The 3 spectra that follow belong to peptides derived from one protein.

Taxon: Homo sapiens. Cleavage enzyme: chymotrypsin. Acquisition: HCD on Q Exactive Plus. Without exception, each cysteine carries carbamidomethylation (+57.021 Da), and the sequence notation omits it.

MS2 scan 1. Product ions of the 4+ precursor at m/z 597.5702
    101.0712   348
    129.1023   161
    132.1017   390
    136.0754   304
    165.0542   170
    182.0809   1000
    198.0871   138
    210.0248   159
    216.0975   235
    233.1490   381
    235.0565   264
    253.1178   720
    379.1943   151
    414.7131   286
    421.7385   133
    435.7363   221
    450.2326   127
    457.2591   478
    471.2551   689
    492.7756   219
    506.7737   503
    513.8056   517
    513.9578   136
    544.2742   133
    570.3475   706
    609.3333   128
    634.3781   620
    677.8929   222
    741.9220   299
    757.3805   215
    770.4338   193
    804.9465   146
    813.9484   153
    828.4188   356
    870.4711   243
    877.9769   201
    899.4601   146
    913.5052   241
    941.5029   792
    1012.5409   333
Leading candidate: KQRKTAAELLQSQGSQAGGSQTL
Chance of being right: 99%
Lower-ranked matches: none found
Fragment assignments:
| m/z | ion |
|---|---|
| 101.07 | Q immonium |
| 132.10 | y1 |
| 233.15 | y2 |
| 457.26 | b8++ |
| 513.81 | b9++ |
| 513.96 | b14+++ |
| 544.27 | y6-H2O |
| 570.35 | b10++ |
| 609.33 | b17+++ |
| 634.38 | b11++ |
| 677.89 | b12++ |
| 741.92 | b13++ |
| 770.43 | b14++ |
| 804.95 | b15-H2O++ |
| 813.95 | b15++ |
| 877.98 | b16++ |

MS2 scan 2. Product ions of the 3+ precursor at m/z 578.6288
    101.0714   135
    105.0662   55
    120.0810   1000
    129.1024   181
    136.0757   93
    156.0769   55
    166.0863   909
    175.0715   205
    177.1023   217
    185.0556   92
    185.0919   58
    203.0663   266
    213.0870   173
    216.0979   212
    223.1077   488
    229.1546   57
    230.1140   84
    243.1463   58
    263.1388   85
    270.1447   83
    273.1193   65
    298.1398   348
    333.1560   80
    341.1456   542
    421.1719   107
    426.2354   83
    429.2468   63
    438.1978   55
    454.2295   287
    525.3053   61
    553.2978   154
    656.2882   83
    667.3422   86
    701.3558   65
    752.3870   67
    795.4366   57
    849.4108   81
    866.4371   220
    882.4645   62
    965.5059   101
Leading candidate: DSLPDQLVNKSVSQGF
Chance of being right: 99%
Lower-ranked matches: none found
Fragment assignments:
| m/z | ion |
|---|---|
| 101.07 | Q immonium |
| 120.08 | F immonium |
| 166.09 | y1 |
| 175.07 | a2 |
| 185.06 | b2-H2O |
| 185.09 | int PD-CO |
| 203.07 | b2 |
| 213.09 | int PD |
| 216.10 | int SQ |
| 223.11 | y2 |
| 243.15 | int NK |
| 273.12 | int SQG |
| 298.14 | b3-H2O |
| 333.16 | y3-H2O |
| 341.15 | int PDQ |
| 421.17 | y4-NH3 |
| 429.25 | int VNKS |
| 438.20 | y4 |
| 454.23 | int LPDQ |
| 553.30 | int PDQLV |
| 656.29 | b6 |
| 667.34 | int PDQLVN |
| 701.36 | y13-NH3++ |
| 752.39 | y7 |
| 849.41 | y8-NH3 |
| 866.44 | y8 |
| 965.51 | y9 |

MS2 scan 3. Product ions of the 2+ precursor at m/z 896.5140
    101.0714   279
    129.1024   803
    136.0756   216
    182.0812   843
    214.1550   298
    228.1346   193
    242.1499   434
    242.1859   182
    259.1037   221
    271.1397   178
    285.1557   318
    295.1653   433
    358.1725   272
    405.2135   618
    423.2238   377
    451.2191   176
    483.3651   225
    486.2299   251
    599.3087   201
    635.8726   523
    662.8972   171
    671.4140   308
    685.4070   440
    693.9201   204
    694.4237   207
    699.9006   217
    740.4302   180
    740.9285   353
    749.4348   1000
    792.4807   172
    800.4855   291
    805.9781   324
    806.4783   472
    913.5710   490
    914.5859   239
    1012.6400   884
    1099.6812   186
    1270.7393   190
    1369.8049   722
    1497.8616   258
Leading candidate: KIKITSELVSNGVQIY
Chance of being right: 99%
Lower-ranked matches: none found
Fragment assignments:
| m/z | ion |
|---|---|
| 101.07 | Q immonium |
| 136.08 | Y immonium |
| 182.08 | y1 |
| 214.16 | int QI-CO |
| 228.13 | int VQ |
| 242.15 | int QI |
| 242.19 | b2 |
| 259.10 | int SNG |
| 271.14 | int NGV |
| 285.16 | int GVQ |
| 295.17 | y2 |
| 358.17 | int VSNG |
| 405.21 | y3-H2O |
| 423.22 | y3 |
| 483.37 | b4 |
| 635.87 | b12++ |
| 685.41 | b13++ |
| 740.43 | b14-H2O++ |
| 740.93 | b14-NH3++ |
| 749.43 | b14++ |
| 800.49 | b7 |
| 805.98 | b15++ |
| 806.48 | b15++ isotope |
| 913.57 | b8 |
| 1012.64 | b9 |
| 1099.68 | b10 |
| 1270.74 | b12 |
| 1369.80 | b13 |
| 1497.86 | b14 |

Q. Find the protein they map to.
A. Septin-6 (SEPTIN6, Q14141).

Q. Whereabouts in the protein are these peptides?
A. DSLPDQLVNKSVSQGF (26-41), KIKITSELVSNGVQIY (198-213), KQRKTAAELLQSQGSQAGGSQTL (397-419).

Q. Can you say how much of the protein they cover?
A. 55 of 434 residues; coverage 13%.